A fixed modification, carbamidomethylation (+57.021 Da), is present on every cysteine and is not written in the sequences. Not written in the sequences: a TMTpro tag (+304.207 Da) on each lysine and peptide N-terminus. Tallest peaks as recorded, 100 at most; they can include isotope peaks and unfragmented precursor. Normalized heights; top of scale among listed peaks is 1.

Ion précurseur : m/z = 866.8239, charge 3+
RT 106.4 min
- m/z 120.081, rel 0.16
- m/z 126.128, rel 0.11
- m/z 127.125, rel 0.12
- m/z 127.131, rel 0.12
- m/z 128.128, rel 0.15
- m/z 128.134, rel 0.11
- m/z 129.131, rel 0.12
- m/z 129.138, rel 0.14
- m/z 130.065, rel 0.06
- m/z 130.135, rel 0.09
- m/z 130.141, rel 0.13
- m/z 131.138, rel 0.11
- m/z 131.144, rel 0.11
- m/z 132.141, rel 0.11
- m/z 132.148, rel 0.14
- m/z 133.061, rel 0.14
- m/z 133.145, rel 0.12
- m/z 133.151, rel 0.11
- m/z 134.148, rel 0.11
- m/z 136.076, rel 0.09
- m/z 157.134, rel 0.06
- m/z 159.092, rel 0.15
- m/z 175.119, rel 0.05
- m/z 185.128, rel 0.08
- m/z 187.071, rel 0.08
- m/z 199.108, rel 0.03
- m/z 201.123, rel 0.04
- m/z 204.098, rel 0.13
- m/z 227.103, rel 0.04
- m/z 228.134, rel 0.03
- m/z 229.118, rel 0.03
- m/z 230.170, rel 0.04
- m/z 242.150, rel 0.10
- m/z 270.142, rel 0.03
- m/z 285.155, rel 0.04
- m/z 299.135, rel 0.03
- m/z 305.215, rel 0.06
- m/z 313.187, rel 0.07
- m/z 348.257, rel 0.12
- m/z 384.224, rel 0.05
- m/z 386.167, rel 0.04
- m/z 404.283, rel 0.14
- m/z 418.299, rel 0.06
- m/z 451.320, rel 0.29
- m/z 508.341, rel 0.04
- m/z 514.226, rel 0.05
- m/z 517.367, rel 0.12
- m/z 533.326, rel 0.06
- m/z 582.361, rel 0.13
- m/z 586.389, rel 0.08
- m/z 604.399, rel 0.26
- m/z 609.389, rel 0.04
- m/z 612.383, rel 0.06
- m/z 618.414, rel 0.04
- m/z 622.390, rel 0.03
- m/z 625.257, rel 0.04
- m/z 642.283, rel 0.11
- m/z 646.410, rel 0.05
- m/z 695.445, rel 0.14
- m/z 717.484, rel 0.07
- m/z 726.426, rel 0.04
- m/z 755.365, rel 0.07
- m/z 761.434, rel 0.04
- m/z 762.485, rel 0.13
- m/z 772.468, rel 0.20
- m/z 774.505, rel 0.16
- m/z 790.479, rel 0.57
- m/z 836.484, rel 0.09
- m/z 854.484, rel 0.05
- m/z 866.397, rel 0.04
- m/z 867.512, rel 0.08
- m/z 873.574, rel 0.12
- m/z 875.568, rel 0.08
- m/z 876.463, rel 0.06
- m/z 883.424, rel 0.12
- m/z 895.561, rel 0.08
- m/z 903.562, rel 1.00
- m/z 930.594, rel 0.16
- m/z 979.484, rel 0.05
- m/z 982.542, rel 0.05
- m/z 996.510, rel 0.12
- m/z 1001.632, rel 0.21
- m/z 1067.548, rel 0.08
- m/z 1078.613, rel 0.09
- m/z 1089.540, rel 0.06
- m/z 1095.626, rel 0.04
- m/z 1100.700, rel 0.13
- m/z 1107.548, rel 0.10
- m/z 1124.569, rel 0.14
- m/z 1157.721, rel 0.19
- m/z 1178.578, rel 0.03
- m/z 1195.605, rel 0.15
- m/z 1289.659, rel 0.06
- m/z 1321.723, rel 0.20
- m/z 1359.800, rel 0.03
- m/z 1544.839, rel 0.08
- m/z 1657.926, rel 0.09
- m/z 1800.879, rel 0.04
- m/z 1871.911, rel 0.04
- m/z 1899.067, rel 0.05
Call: VLSWIPSNSQQLQLAGALAIAN - fairly confident
Modifications: only the fixed ones; Chemical formula: C111[13C]7H193N29[15N]2O34; Monoisotopic mass: 2597.4502 Da; Matched intensity: 52%; Protein: Rap1 GTPase-GDP dissociation stimulator 1 (Rap1gds1, A0A0G2K1D2); Protein's organism: Rattus norvegicus
Annotated peaks:
y2	204.098
b1	404.283
b2	517.367
b3	604.399
b4	790.479
b5	903.562
b11	1544.839
b12	1657.926
b14	1899.067
y2-17	187.071
b3-18	586.389
b4-18	772.468
a4	762.485
a5	875.568
LAG internal	242.150
PSN internal	299.135
QLA internal	313.187
PSNS internal	386.167
PSNSQ internal	514.226
PSNSQQ internal	642.283
imm(W)	159.092
cleaved tag	305.215
tag reporter	126.128
tag reporter	127.125
tag reporter	127.131
tag reporter	128.128
tag reporter	128.134
tag reporter	129.131
tag reporter	129.138
tag reporter	130.135
tag reporter	130.141
tag reporter	131.138
tag reporter	131.144
tag reporter	132.141
tag reporter	132.148
tag reporter	133.145
tag reporter	133.151
tag reporter	134.148

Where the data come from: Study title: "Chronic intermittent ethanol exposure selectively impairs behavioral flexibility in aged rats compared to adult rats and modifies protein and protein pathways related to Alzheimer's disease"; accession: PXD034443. The sample originates from Rattus norvegicus. Sample details: material: hippocampus; time: young adult (8 weeks old at start); tmt mix: ethanol gavage and water gavage rats; fraction: 22. Enzymatic digestion was performed using trypsin. Recorded on Q Exactive HF.